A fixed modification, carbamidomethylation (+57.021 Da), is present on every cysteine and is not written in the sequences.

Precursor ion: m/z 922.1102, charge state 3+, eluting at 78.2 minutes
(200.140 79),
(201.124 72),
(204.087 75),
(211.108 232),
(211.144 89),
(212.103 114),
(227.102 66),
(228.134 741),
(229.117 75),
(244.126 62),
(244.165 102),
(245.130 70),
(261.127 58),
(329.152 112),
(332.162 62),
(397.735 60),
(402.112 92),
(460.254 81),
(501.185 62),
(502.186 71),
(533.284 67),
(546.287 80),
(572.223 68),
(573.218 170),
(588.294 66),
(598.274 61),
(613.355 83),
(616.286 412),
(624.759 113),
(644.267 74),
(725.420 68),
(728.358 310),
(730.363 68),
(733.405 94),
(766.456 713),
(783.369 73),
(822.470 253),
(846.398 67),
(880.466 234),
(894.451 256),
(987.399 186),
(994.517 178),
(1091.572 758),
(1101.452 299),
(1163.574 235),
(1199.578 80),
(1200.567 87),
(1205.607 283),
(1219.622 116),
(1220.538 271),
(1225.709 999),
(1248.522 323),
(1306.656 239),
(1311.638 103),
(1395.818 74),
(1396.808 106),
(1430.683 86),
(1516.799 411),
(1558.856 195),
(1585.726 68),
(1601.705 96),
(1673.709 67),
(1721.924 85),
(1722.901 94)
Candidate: RGDWTPCNNFPITNPNFTVMNLR (prob. 99%)
Formula: C121H182N36O35S2
Calculated monoisotopic mass: 2763.3010 Da
Mass error: +2.8 ppm
Share of listed intensity explained: 35%
Bond coverage: 12 of 22
From protein: non-specific serine/threonine protein kinase (DPMN_000993, A0A9D4MKL8)
Location: 1544-1566
Observed mass: 2763.309 Da
Residues whose order the peaks leave open: R1-D3, W4-T5, P6-N8, P11-I12, T18-V19, M20-R23
Interpreted peaks:
y9+	1091.572
b5+	616.286
y13+	1516.799
b10+	1248.522
b9+	1101.452
y10+	1205.607
y11+	1306.656
y7+	880.466
b8+	987.399
y8+	994.517
b10++	624.759
b3+	329.152
y6+	733.405
y9++	546.287
y4+	533.284
int. TVM	332.162
b5-H2O+	598.274

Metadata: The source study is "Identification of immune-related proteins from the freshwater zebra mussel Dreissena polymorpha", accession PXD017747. organism=Dreissena polymorpha. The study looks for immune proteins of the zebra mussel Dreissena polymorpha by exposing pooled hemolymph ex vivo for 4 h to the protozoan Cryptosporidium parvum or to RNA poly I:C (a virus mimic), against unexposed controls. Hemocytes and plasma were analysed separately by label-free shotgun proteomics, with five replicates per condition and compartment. Digested with trypsin. For these measurements the instrument was Q Exactive HF.